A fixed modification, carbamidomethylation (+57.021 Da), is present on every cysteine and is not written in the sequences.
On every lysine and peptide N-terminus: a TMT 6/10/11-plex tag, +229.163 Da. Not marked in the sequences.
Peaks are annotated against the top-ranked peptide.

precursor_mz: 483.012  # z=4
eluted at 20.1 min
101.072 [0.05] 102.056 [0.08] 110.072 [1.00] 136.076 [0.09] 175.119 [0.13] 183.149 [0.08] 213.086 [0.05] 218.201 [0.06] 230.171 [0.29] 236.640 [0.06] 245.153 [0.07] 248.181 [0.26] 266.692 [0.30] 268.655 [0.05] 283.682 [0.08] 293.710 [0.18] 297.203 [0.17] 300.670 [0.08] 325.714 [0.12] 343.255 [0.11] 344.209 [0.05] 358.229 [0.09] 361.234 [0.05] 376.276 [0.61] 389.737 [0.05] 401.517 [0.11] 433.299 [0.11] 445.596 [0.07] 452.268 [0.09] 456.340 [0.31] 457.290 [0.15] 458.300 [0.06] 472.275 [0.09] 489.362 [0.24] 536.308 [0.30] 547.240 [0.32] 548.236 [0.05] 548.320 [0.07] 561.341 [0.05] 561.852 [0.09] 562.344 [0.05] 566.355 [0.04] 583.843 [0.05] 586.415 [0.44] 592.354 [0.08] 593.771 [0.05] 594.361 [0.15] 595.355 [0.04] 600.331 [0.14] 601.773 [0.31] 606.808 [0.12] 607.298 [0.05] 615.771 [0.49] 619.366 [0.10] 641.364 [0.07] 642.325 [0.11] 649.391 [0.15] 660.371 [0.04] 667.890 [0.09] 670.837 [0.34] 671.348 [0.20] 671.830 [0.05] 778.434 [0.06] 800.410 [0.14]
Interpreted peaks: [(376.276, "y1"), (489.362, "y2"), (586.415, "y3"), (293.710, "y3++"), (547.240, "b8++"), (615.771, "b9++"), (110.072, "immonium H"), (230.171, "tag ion")]
Peptide matches:
1) CCRDGGTGHIPLK: 90%
Molecular formula: C75[13C]8H139N23[15N]2O23S2; Theoretical neutral mass: 1928.0126 Da; Bond coverage: 5 of 12; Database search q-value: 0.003; Measured neutral mass: 1928.019 Da; Residues the ladder does not order: C1-G8
Likely also present: NQQAELCK, charge 3, m/z 483.60; its peaks: b2 472.275, y2 536.308, b3 600.331, y3 649.391, y4 778.434, b5 800.410

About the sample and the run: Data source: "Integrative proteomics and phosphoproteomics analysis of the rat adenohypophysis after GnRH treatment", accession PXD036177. The sample was obtained from Rattus norvegicus. Sample conditions: material: adenohypophysis; multiplexed conditions: negative control and GnRH (gonadorelin) treated. Digestion protease: trypsin. The spectra come from Q Exactive HF, and fragmentation was by HCD.